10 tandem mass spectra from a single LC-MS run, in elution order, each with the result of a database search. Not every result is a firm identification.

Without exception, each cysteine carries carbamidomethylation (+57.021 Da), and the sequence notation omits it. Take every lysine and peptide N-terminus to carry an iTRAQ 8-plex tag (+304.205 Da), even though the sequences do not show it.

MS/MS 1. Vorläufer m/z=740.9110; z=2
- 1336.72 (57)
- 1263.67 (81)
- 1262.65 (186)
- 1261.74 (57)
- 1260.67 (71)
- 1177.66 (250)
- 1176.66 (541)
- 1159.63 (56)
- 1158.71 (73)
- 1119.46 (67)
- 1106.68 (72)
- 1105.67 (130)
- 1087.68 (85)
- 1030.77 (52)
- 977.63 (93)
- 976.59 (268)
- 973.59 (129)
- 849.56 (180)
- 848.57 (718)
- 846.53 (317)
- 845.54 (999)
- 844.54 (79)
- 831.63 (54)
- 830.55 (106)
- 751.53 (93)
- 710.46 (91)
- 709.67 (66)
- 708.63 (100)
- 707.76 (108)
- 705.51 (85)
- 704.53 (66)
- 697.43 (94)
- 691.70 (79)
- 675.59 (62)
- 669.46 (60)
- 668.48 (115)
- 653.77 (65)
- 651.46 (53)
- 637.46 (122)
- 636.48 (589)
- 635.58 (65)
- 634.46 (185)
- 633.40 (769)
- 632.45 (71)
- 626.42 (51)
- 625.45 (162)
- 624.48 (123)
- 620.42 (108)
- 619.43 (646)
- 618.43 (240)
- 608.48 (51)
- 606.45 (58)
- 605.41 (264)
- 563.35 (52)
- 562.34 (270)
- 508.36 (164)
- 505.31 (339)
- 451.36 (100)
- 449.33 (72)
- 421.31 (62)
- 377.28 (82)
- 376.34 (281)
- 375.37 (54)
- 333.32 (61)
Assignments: 845.54 [b6+], 633.40 [b4+], 848.57 [y5+], 619.43 [y3-NH3+], 636.48 [y3+], 505.31 [b2+], 846.53 [b6+ isotope], 376.34 [b1+], 562.34 [b3+], 976.59 [y7+], 605.41 [a4+], 618.43 [y3-H2O+], 634.46 [b4+ isotope], 849.56 [y5+ isotope], 508.36 [y2+], 1105.67 [y8+], 973.59 [b7+], 637.46 [y3+ isotope], 620.42 [y3-NH3+ isotope], 830.55 [y5-H2O+], 451.36 [y1+], 977.63 [y7+ isotope], 751.53 [y4+], 1087.68 [y8-H2O+], 377.28 [b1+ isotope], 1106.68 [y8+ isotope], 831.63 [y5-H2O+ isotope], 563.35 [b3+ isotope]
Peptide call: AEGAPN(deam)QGK, high, 98%
Molecular formula: C49[13C]14H105N17[15N]2O21; Error: -4.6 ppm; Share of listed intensity explained: 68%

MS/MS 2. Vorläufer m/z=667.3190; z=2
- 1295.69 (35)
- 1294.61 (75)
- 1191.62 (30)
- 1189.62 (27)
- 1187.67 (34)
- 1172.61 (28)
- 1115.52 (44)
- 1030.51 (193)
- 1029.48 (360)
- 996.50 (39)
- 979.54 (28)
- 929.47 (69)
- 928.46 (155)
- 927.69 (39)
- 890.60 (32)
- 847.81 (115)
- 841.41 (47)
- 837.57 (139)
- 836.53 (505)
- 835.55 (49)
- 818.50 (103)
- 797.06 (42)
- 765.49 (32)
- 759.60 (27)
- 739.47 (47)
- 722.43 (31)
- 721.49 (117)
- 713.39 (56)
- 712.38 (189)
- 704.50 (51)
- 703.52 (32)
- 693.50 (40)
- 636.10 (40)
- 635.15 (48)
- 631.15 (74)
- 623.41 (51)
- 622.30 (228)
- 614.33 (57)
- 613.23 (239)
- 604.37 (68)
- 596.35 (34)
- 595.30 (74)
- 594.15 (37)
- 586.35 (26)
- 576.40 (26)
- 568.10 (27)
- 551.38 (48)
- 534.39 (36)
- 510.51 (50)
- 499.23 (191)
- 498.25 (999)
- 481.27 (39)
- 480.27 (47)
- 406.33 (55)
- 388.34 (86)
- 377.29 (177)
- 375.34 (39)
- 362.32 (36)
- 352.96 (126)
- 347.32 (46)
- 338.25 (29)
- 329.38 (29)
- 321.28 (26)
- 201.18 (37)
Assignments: 498.25 [y3+], 836.53 [b5+], 613.23 [y4+], 622.30 [b3+], 499.23 [y3+ isotope], 712.38 [y5+], 928.46 [y7+], 837.57 [b5+ isotope], 721.49 [b4+], 818.50 [b5-H2O+], 595.30 [y4-H2O+], 929.47 [y7+ isotope], 604.37 [b3-H2O+], 614.33 [y4+ isotope], 713.39 [y5+ isotope], 406.33 [b1+], 623.41 [b3+ isotope], 480.27 [y3-H2O+], 841.41 [y6+], 693.50 [a4+], 996.50 [b6+], 703.52 [b4-H2O+], 722.43 [b4+ isotope], 338.25 [y2+], 979.54 [b6-NH3+], 321.28 [y2-NH3+]
Peptide call: TSEVN(deam)CYR, high, 99%
Molecular formula: C48[13C]7H88N15[15N]O20S; Error: -3.9 ppm; Share of listed intensity explained: 61%

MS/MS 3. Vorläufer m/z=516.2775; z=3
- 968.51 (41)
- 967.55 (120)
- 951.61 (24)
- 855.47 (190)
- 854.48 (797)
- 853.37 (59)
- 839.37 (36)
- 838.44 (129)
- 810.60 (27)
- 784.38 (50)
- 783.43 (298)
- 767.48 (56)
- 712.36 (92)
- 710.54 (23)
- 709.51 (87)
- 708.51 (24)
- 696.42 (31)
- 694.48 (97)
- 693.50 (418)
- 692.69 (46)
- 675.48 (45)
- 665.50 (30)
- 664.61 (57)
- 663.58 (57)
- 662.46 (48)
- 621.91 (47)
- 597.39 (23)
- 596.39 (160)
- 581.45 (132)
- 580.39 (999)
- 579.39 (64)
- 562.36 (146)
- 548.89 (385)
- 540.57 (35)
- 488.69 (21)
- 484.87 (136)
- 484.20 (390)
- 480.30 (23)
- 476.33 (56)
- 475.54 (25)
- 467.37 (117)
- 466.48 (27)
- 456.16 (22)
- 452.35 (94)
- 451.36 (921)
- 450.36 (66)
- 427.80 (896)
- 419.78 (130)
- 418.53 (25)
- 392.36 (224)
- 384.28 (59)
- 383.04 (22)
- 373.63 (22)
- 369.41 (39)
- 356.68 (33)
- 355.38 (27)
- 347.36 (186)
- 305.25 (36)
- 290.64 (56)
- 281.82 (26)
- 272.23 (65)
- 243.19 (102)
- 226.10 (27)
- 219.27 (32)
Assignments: -
Peptide call: unidentified

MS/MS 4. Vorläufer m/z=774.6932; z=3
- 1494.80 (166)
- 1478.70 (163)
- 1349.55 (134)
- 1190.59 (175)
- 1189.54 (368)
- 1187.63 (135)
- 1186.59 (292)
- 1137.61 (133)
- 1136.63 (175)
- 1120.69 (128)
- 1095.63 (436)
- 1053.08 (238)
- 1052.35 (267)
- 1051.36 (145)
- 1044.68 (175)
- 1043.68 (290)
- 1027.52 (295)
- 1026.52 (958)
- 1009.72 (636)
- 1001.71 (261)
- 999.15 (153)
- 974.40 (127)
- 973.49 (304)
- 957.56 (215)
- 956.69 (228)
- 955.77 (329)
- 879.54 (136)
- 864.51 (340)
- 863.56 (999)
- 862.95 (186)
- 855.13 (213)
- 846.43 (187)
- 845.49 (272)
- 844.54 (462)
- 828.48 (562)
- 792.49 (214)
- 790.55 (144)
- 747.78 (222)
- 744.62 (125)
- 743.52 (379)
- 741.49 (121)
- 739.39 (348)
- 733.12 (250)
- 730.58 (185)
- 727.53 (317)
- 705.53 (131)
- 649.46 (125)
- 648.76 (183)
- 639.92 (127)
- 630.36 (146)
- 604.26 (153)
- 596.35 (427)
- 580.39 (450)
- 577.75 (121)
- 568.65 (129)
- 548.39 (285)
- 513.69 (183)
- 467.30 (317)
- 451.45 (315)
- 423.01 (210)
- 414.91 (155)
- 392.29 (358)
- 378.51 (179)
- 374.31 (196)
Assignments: 863.56 [b6+], 1026.52 [b7+], 844.54 [y4+], 580.39 [y2+], 743.52 [y3+], 392.29 [b1+], 864.51 [b6+ isotope], 451.45 [y1+], 973.49 [y5+], 1027.52 [b7+ isotope], 1186.59 [b8+], 792.49 [b5+], 423.01 [y4++], 862.95 [b12-H2O++], 730.58 [y8++], 648.76 [y7++], 513.69 [b7++], 1136.63 [y6+], 1478.70 [b10+], 604.26 [b3+], 790.55 [b11++], 1187.63 [b8+ isotope], 1349.55 [b9+], 1137.61 [y6+ isotope], 705.53 [b4+], 974.40 [y5+ isotope], 639.92 [y7-H2O++], 744.62 [y3+ isotope]
Peptide call: SPDTSAYCYETM(diox)EK, fairly high, 90%
Molecular formula: C84[13C]14H152N22[15N]2O36S2; Error: -3.2 ppm; Share of listed intensity explained: 47%

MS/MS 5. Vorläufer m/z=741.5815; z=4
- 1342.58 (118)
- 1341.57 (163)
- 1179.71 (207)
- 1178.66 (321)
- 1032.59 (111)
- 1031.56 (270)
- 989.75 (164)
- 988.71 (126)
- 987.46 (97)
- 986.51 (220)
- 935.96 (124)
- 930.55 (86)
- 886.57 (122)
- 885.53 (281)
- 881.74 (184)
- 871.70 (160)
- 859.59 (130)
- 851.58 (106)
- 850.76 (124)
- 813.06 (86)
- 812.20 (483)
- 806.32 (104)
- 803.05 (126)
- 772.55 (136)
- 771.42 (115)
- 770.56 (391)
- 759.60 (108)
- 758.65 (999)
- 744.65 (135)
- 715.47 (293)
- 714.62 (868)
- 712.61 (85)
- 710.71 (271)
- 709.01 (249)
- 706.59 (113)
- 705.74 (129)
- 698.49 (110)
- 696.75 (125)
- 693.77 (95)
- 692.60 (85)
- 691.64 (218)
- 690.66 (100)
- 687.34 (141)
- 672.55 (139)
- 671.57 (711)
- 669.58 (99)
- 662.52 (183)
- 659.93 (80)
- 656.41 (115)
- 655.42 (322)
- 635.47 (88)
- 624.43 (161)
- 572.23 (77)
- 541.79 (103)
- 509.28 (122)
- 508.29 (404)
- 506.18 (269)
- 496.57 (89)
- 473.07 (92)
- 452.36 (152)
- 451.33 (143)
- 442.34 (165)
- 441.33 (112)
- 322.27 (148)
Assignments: -
Peptide call: unidentified

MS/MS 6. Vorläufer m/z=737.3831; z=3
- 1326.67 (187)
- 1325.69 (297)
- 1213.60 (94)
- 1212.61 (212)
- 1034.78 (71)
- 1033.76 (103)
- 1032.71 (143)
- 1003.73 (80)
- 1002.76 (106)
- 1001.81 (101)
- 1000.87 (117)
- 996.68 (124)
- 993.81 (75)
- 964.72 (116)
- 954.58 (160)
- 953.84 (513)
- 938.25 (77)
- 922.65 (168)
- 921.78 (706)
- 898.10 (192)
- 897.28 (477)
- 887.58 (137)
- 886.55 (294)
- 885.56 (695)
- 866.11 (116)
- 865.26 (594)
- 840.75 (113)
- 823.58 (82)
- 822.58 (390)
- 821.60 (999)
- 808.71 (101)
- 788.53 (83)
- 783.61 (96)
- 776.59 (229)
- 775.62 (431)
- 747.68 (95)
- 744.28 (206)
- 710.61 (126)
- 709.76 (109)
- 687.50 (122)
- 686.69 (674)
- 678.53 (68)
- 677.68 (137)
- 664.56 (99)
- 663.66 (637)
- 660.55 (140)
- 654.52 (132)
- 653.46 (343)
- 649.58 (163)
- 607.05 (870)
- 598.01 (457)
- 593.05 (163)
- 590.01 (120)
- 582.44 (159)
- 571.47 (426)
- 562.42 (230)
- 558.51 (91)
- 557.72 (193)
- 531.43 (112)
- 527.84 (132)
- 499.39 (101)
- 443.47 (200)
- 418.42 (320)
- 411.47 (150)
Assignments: -
Peptide call: none found

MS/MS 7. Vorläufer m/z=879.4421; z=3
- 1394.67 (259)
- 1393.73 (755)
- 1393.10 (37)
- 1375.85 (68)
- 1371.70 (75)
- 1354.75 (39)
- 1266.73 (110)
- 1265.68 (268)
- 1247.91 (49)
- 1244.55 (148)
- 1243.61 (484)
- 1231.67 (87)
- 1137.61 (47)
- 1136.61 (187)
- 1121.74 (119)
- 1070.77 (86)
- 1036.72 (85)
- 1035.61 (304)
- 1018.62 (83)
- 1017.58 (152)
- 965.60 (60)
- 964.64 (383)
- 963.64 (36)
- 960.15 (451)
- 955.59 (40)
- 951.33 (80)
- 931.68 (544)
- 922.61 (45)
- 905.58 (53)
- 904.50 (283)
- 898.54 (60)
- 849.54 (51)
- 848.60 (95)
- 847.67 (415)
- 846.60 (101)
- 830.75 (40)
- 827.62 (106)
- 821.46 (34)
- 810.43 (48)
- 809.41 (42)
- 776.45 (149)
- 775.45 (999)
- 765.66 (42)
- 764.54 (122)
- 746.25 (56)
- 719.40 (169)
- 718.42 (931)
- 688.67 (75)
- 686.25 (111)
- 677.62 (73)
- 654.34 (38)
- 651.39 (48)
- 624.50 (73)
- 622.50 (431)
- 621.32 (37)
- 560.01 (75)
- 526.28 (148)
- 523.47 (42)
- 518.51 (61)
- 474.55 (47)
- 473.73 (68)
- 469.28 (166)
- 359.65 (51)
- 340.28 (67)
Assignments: 775.45 [y7+], 718.42 [y6+], 1393.73 [b9+], 931.68 [b13++], 1243.61 [y11+], 960.15 [b14++], 622.50 [y11++], 964.64 [b5+], 1035.61 [b6+], 904.50 [y8+], 1265.68 [b8+], 1394.67 [b9+ isotope], 1136.61 [b7+], 719.40 [y6+ isotope], 1017.58 [y9+], 776.45 [y7+ isotope], 1244.55 [y11+ isotope], 764.54 [b3+], 1121.74 [b17++], 686.25 [y12++], 1266.73 [b8+ isotope], 1231.67 [b19++], 1036.72 [b6+ isotope], 951.33 [b14-H2O++], 1371.70 [y12+], 1375.85 [b9-H2O+], 965.60 [b5+ isotope], 905.58 [y8+ isotope], 359.65 [y6++], 810.43 [b11++], 651.39 [b2+], 1137.61 [b7+ isotope], 922.61 [b13-H2O++], 765.66 [b3+ isotope], 523.47 [b1+], 621.32 [y5+]
Peptide call: W(diox)QLTVATEQPELEGPPEGYR, fairly high, 90%
Molecular formula: C110[13C]7H178N29[15N]O39; Error: -1.1 ppm; Share of listed intensity explained: 78%

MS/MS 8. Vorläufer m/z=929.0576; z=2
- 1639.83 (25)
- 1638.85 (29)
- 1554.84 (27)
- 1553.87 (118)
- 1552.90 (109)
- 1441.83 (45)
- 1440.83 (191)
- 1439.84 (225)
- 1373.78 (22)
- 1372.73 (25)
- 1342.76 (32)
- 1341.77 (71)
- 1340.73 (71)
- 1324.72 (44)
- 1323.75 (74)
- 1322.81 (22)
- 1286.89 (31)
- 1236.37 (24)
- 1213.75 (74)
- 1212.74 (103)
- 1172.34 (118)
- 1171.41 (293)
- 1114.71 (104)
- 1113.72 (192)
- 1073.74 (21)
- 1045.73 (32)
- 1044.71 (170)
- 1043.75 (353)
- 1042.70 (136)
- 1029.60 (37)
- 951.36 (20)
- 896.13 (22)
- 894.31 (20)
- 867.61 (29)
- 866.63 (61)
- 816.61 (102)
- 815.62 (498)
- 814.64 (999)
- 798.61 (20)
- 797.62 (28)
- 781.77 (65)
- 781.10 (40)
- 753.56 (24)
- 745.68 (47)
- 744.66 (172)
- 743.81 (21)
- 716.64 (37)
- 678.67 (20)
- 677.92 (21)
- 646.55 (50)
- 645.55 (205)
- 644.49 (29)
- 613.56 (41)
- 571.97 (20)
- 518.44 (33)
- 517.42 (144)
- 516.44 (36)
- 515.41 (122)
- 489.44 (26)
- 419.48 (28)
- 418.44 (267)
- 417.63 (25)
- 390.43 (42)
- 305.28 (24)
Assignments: 814.64 [y7+], 1043.75 [b7+], 418.44 [b1+], 1439.84 [y13+], 645.55 [b3+], 1113.72 [y10+], 1440.83 [y13+ isotope], 744.66 [b4+], 1044.71 [b7+ isotope], 517.42 [b2+], 1042.70 [y9+], 515.41 [y4+], 1553.87 [b12-NH3+ isotope], 1552.90 [b12-NH3+], 1114.71 [y10+ isotope], 1212.74 [y11+], 1323.75 [y12-NH3+], 1341.77 [y12+ isotope], 1340.73 [y12+], 646.55 [b3+ isotope], 745.68 [b4+ isotope], 1324.72 [y12-NH3+ isotope], 390.43 [a1+], 716.64 [a4+], 516.44 [y4+ isotope], 518.44 [b2+ isotope], 644.49 [y5+], 419.48 [b1+ isotope], 489.44 [a2+], 1322.81 [y12-H2O+], 798.61 [b5-NH3+]
Peptide call: IVQVALN(deam)GLENILR, high, 99%
Molecular formula: C76[13C]7H145N22[15N]O24; Error: -1.7 ppm; Share of listed intensity explained: 69%

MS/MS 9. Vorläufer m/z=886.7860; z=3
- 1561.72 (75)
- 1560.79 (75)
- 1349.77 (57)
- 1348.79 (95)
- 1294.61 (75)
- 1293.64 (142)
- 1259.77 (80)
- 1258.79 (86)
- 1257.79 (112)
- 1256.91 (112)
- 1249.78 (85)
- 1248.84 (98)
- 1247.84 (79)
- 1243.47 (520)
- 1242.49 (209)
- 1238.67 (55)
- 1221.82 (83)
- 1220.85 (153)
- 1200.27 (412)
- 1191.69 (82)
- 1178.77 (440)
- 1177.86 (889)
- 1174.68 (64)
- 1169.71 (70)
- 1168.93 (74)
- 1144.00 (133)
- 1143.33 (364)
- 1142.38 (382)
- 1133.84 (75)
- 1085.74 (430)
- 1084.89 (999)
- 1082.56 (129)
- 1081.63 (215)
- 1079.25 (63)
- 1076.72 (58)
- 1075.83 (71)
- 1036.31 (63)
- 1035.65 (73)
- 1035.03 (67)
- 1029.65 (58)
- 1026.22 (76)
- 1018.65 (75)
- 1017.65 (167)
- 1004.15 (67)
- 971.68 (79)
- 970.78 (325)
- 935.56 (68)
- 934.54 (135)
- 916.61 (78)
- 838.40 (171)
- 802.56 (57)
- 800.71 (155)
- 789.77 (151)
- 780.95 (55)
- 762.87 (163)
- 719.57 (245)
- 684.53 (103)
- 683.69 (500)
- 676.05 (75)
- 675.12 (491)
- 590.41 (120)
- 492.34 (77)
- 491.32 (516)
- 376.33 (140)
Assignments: 1084.89 [y17++], 491.32 [b2+], 683.69 [y10++], 1142.38 [y18++], 970.78 [y15++], 719.57 [b4+], 1081.63 [b7+], 1242.49 [b18++], 1017.65 [y8-NH3+], 789.77 [y12++], 1293.64 [b9+], 376.33 [b1+], 934.54 [b6+], 1082.56 [b7+ isotope], 590.41 [b3+], 1348.79 [y10-NH3+], 916.61 [b6-H2O+], 492.34 [b2+ isotope], 1026.22 [y16-H2O++], 1018.65 [y8-NH3+ isotope], 1294.61 [b9+ isotope], 935.56 [b6+ isotope], 1035.03 [y16++], 1349.77 [y10-NH3+ isotope], 802.56 [y6-NH3+]
Peptide call: ADVESQFPDW(diox)ISQFLLRDR, fairly high, 85%
Molecular formula: C112[13C]7H180N31[15N]O37; Error: -1.2 ppm; Share of listed intensity explained: 44%

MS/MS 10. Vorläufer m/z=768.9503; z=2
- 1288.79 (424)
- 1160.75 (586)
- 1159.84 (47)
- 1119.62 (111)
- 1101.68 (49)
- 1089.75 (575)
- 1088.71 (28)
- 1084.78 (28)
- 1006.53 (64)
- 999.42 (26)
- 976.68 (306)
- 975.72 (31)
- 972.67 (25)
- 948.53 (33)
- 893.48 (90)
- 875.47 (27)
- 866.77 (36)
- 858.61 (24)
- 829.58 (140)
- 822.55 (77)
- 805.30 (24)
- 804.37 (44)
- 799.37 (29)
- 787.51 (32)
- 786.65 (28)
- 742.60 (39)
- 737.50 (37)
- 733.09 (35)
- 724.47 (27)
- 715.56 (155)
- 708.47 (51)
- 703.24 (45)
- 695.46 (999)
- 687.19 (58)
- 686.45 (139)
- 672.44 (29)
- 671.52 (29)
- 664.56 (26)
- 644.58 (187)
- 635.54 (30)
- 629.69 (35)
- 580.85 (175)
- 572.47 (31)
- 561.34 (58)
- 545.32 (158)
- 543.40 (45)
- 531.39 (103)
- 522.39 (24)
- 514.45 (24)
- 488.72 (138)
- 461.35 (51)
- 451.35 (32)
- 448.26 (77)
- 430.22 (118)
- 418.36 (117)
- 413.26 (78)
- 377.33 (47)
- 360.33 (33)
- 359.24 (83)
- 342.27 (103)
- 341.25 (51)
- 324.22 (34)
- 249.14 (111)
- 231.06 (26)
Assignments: 1160.75 [b8+], 1089.75 [b7+], 1288.79 [b9+], 976.68 [b6+], 644.58 [b3+], 715.56 [b4+], 829.58 [b5+], 430.22 [y4-H2O+], 418.36 [b1+], 249.14 [y2+], 1119.62 [y10+], 531.39 [b2+], 893.48 [y8+], 359.24 [y3-H2O+], 822.55 [y7+], 448.26 [y4+], 1006.53 [y9+], 561.34 [y5+], 708.47 [y6+], 1101.68 [y10-H2O+], 377.33 [y3+], 543.40 [y5-H2O+], 804.37 [y7-H2O+], 875.47 [y8-H2O+], 231.06 [y2-H2O+], 805.30 [y7-H2O+ isotope]
Peptide call: ILLANFLAQTE, high, 99%
Molecular formula: C64[13C]7H117N16[15N]O20; Error: -0.4 ppm; Share of listed intensity explained: 57%

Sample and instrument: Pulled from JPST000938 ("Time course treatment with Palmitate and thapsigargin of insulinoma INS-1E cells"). Sample: Rattus rattus. Proteins digested, iTRAQ 8-plex labelled, pooled, fractionated by liquid chromatography (fractions each run separately), analysed by LC-MS/MS on LTQ Orbitrap Velos. Recorded for this sample: material: INS-1E insulinoma cells; strain: INS-1E. The digesting enzyme was trypsin. The measurements used LTQ Orbitrap Velos as the mass spectrometer and CID for fragmentation. MS2 resolution: low (0.5 m/z tolerance).